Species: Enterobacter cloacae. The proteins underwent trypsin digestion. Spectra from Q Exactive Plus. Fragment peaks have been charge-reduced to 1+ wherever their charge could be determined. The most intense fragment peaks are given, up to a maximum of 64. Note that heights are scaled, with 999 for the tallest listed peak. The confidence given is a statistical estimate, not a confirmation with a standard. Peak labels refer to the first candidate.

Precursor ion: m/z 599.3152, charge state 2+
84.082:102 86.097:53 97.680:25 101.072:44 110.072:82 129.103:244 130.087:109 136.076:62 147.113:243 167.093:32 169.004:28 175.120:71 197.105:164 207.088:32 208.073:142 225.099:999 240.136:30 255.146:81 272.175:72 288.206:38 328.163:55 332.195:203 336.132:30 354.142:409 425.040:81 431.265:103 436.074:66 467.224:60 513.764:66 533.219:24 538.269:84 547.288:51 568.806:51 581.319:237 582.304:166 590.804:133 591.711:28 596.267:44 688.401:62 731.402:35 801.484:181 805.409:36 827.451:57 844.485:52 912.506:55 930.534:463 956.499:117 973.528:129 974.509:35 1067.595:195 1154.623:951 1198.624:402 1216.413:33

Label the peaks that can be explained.
y1 +K 147.113; y3 +GQ 332.195; y4 +V 431.265; y6 +EK[Carbamyl] 731.402; y7 +I 844.485; y8 +E 973.528; b2 +SH 225.099; b3 +E 354.142; b4 +I 467.224; b5 +E 596.267; y1-18 129.103; y1-17 130.087; y7-17 827.451; y8-17 956.499; y9-17^2+ 547.288; b2-18 207.088; b3-18 336.132; a2 197.105; p-17^2+ 590.804; imm(K-17) 84.082; imm(L/I) 86.097; imm(Q) 101.072; imm(H) 110.072

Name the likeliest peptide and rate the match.
SHEIEK[Carbamyl]VGQK, 0.90